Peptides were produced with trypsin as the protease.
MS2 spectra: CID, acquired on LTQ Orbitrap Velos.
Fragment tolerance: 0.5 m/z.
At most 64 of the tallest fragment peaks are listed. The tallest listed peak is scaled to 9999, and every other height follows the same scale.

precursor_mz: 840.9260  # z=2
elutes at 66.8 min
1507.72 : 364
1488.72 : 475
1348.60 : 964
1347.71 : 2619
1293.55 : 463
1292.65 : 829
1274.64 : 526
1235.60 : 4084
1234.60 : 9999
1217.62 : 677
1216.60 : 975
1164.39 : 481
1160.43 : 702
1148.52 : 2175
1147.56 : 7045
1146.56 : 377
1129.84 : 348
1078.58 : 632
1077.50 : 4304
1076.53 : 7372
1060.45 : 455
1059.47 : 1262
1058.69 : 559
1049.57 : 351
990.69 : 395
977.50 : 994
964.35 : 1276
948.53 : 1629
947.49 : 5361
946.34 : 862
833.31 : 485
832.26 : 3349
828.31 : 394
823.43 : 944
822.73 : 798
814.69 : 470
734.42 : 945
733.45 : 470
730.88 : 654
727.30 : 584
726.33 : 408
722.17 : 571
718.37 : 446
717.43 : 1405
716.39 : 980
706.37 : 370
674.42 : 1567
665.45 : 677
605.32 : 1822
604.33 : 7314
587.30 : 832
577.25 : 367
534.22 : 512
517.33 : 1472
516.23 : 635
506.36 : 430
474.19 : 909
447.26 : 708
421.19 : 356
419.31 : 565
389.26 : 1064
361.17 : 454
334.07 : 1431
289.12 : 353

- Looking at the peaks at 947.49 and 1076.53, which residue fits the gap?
  Delta = 129.04; match: glutamate (E) (residue mass 129.04).

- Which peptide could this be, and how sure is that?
  YGILSAEDDISQTLR [confident]

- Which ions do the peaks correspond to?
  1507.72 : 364 [none]
1488.72 : 475 [b14-H2O]
1348.60 : 964 [y12 iso1]
1347.71 : 2619 [y12]
1293.55 : 463 [b12 iso1]
1292.65 : 829 [b12]
1274.64 : 526 [b12-H2O]
1235.60 : 4084 [y11 iso1]
1234.60 : 9999 [y11]
1217.62 : 677 [none]
1216.60 : 975 [y11-H2O]
1164.39 : 481 [none]
1160.43 : 702 [none]
1148.52 : 2175 [y10 iso1]
1147.56 : 7045 [y10]
1146.56 : 377 [b11-H2O]
1129.84 : 348 [none]
1078.58 : 632 [none]
1077.50 : 4304 [none]
1076.53 : 7372 [y9]
1060.45 : 455 [none]
1059.47 : 1262 [b10-H2O or y9-NH3]
1058.69 : 559 [none]
1049.57 : 351 [a10]
990.69 : 395 [none]
977.50 : 994 [none]
964.35 : 1276 [b9]
948.53 : 1629 [y8 iso1]
947.49 : 5361 [y8]
946.34 : 862 [b9-H2O]
833.31 : 485 [none]
832.26 : 3349 [precursor-H2O 2+]
828.31 : 394 [none]
823.43 : 944 [none]
822.73 : 798 [none]
814.69 : 470 [none]
734.42 : 945 [b7]
733.45 : 470 [none]
730.88 : 654 [y13 2+]
727.30 : 584 [none]
726.33 : 408 [none]
722.17 : 571 [none]
718.37 : 446 [y6 iso1]
717.43 : 1405 [y6]
716.39 : 980 [b7-H2O]
706.37 : 370 [a7]
674.42 : 1567 [y12 2+]
665.45 : 677 [none]
605.32 : 1822 [b6]
604.33 : 7314 [y5]
587.30 : 832 [b6-H2O or y5-NH3]
577.25 : 367 [a6]
534.22 : 512 [b5]
517.33 : 1472 [y4]
516.23 : 635 [b5-H2O]
506.36 : 430 [a5]
474.19 : 909 [y8 2+]
447.26 : 708 [b4]
421.19 : 356 [none]
419.31 : 565 [a4]
389.26 : 1064 [y3]
361.17 : 454 [none]
334.07 : 1431 [b3]
289.12 : 353 [none]

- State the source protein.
  Small ribosomal subunit protein uS4 (rps4, A0A558G966), residues 82 to 96.

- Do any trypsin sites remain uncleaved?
  No site was missed.